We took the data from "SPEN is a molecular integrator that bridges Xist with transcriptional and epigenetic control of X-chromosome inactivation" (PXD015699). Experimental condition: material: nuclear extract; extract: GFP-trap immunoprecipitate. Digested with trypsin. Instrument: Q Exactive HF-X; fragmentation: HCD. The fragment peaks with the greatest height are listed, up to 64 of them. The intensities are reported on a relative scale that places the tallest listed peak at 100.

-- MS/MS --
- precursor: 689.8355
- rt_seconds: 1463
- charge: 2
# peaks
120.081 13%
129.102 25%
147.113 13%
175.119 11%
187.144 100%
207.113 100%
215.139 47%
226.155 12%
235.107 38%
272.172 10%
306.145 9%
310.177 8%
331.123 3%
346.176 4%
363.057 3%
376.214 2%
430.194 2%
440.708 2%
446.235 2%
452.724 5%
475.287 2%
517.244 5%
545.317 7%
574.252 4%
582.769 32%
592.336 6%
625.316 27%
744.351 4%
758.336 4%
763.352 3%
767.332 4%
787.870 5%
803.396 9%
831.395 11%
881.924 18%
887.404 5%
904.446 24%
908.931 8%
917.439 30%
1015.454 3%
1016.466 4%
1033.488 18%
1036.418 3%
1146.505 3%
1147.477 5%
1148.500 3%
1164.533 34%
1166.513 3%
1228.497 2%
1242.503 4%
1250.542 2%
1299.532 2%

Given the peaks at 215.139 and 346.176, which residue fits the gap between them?
A difference of 131.037 is observed; it matches methionine (M), residue mass 131.040.

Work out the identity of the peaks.
129.102 (y1-H2O), 147.113 (y1), 187.144 (a2), 215.139 (b2), 346.176 (b3), 452.724 (y7^2), 517.244 (y8^2), 545.317 (y4), 574.252 (y9-NH3^2), 582.769 (y9^2), 803.396 (y6), 887.404 (y7-NH3), 904.446 (y7), 1016.466 (y8-NH3), 1033.488 (y8), 1146.505 (y9-H2O), 1164.533 (y9)

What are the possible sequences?
TIMETEENRQK
Certainty: 99%
Other possibilities: none

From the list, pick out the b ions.
b2 and b3.

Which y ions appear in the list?
y1, y4, y6, y7, y8 and y9.

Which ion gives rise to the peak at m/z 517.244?
What appears at m/z 517.244 is y8^2, namely the last 8 residues (ETEENRQK), charge 2+.

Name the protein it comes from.
Inhibitor of Bruton tyrosine kinase (Ibtk, Q6ZPR6), residues 1124 to 1134.